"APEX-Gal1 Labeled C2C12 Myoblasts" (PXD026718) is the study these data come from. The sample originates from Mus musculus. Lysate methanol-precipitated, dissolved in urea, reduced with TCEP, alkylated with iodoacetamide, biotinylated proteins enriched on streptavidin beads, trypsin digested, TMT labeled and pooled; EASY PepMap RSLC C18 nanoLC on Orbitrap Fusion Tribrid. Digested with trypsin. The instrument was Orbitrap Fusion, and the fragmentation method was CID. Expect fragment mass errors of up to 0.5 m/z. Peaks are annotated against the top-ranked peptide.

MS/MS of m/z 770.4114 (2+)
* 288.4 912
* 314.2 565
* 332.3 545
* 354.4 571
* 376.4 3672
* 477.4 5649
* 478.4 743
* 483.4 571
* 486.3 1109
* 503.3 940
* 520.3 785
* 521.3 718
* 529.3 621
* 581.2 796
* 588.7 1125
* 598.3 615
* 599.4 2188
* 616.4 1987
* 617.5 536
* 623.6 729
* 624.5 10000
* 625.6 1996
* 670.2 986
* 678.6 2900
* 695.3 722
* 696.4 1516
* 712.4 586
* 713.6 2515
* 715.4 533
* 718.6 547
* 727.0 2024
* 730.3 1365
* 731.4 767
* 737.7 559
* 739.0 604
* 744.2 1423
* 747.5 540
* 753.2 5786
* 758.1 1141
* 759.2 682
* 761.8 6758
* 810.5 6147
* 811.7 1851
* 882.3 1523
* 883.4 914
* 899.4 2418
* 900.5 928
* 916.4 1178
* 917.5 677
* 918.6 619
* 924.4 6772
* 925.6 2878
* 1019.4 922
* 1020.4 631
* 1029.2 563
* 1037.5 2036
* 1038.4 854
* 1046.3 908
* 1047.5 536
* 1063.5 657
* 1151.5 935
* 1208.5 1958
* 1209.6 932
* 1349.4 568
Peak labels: 314.2 = b(3)-18; 332.3 = b(3); 376.4 = y(1); 477.4 = y(2); 478.4 = y(2) isotope; 486.3 = b(5)-17; 503.3 = b(5); 598.3 = b(6)-18; 599.4 = b(6)-17; 616.4 = b(6); 617.5 = b(6) isotope; 624.5 = y(3); 625.6 = y(3) isotope; 678.6 = y(9)^2; 712.4 = b(7)-18; 727.0 = y(10)^2; 730.3 = b(7); 731.4 = b(7) isotope; 761.8 = parent-18^2; 810.5 = y(4); 899.4 = b(8)-17; 900.5 = b(8)-17 isotope; 916.4 = b(8); 917.5 = b(8) isotope; 924.4 = y(5); 925.6 = y(5) isotope; 1037.5 = y(6); 1038.4 = y(6) isotope; 1046.3 = b(9)-17; 1047.5 = b(9)-17 isotope; 1063.5 = b(9); 1151.5 = y(7); 1208.5 = y(8); 1209.6 = y(8) isotope
Peptide call: SPFGNLNWFTK[+229.1629] (very strong)
Elemental formula: C71[13C]4H107N16[15N]O18
Calculated monoisotopic mass: 1538.8085 Da
Matched intensity: 70%
Bond coverage: 10 of 10
Protein's organism: Mus musculus
Measured neutral mass: 1538.808 Da